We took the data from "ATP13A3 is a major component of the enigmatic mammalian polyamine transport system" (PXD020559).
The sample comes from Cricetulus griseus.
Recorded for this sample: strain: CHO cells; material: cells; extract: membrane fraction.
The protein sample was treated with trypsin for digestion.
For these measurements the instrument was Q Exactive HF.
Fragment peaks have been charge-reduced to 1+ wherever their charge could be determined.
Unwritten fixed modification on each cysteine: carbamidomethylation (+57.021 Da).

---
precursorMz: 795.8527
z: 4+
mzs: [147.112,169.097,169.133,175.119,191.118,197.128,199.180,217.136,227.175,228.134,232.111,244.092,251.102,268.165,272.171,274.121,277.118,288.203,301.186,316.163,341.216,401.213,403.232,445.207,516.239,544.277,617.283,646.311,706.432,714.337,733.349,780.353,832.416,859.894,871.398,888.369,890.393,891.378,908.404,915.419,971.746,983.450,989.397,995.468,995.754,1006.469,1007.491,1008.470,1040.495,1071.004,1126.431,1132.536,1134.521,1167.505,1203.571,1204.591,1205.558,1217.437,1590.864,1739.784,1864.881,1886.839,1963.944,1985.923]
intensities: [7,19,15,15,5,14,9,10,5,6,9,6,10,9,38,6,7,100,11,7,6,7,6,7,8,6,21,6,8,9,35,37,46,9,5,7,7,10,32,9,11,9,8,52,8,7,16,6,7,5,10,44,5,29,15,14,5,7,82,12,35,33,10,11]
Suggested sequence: VPAFEGDDGFCVFESNAIAHYVSNEDLR and a sodium ion in place of a proton (+21.982 Da), position not fixed by the fragments, 90%
Observed mass: 3179.382 Da
Ions assigned:
* 169.097 = internal PA
* 169.133 = a2
* 175.119 = y1
* 197.128 = b2
* 244.092 = internal NE
* 268.165 = b3
* 277.118 = internal FE
* 288.203 = y2
* 316.163 = internal PAF
* 403.232 = y3
* 445.207 = internal PAFE
* 544.277 = b5
* 646.311 = y5
* 733.349 = y6
* 832.416 = y7
* 888.369 = b9
* 971.746 = y25 3+
* 995.468 = y8
* 1132.536 = y9
* 1203.571 = y10
* 1739.784 = y15
* 1886.839 = y16
* 1985.923 = y17